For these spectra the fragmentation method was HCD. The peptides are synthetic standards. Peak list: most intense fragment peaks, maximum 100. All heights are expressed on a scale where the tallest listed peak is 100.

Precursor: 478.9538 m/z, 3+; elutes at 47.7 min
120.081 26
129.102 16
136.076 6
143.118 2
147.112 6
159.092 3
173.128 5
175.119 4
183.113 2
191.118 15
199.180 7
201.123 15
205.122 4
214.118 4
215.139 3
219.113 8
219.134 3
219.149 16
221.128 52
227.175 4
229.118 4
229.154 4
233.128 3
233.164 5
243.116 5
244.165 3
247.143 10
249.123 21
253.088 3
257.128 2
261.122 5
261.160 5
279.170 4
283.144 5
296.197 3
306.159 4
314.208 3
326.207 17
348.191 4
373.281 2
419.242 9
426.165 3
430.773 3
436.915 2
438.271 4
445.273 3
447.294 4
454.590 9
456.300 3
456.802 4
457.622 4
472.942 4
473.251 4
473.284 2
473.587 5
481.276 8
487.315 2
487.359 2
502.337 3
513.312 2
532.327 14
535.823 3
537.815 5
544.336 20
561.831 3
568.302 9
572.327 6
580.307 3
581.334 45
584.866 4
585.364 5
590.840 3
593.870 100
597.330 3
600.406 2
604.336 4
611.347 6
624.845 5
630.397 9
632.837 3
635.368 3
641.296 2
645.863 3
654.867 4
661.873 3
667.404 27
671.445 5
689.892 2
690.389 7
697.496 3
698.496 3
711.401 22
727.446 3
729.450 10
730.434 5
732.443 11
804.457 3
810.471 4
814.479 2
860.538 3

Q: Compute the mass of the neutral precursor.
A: Take the m/z, subtract 1.00728, multiply what remains by 3, and you get 1433.840 Da.

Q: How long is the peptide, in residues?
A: 12 residues long.

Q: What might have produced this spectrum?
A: TFVNLKTVLLMR
Match probability: 99%

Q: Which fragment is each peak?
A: [(175.12, "y1 +R"), (306.16, "y2 +M"), (419.24, "y3 +L"), (532.33, "y4 +L"), (732.44, "y6 +TV"), (860.54, "y7 +K"), (430.77, "y7 2+"), (487.32, "y8 2+ +L"), (544.34, "y9 2+ +N"), (593.87, "y10 2+ +V"), (667.40, "y11 2+ +F"), (445.27, "y11 3+"), (249.12, "b2 +TF"), (348.19, "b3 +V"), (804.46, "b7"), (535.82, "y9-NH3 2+"), (584.87, "y10-H2O 2+"), (221.13, "a2"), (473.28, "p-NH3 3+"), (173.13, "int. TV-CO"), (183.11, "int. TV-H2O"), (199.18, "int. LL-CO"), (201.12, "int. TV"), (214.12, "int. VN"), (219.15, "int. FV-CO"), (227.18, "int. LL"), (247.14, "int. FV"), (296.20, "int. TVL-H2O"), (314.21, "int. TVL"), (120.08, "immonium F")]